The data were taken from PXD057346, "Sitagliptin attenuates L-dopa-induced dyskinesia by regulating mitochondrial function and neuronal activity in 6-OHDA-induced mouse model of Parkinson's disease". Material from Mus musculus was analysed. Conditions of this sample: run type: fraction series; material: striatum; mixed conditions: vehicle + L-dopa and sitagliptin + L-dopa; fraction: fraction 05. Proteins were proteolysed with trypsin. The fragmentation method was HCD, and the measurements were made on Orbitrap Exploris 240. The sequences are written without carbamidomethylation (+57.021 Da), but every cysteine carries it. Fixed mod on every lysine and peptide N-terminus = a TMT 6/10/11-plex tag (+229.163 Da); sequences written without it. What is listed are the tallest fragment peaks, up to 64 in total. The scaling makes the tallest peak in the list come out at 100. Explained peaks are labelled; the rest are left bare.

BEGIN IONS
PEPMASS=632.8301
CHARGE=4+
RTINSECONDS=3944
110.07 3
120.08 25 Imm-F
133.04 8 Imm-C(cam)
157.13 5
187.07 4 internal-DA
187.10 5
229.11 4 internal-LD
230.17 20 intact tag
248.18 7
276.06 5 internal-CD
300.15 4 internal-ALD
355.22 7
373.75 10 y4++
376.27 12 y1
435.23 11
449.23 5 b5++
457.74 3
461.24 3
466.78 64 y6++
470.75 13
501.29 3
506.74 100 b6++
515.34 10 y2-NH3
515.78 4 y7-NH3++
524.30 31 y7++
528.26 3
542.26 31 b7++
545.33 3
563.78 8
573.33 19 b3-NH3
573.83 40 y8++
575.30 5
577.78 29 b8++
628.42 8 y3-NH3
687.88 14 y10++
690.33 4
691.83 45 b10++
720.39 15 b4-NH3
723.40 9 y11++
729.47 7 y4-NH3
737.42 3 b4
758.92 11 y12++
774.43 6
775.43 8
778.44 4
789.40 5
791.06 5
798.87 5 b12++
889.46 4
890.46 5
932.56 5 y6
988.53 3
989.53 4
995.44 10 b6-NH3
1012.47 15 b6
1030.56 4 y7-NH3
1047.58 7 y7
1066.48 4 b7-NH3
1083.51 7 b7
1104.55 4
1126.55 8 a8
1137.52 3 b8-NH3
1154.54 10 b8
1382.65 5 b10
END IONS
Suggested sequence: RGFFCDAALDVDGETLRK 99%
Molecular formula: C105[13C]8H180N28[15N]2O33S; Calculated monoisotopic mass: 2527.3259 Da; Error: -13.7 ppm; Matched intensity: 82%; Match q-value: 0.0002; Residues the ladder does not order: R1-F4, L9-D10, G13-E14, T15-R17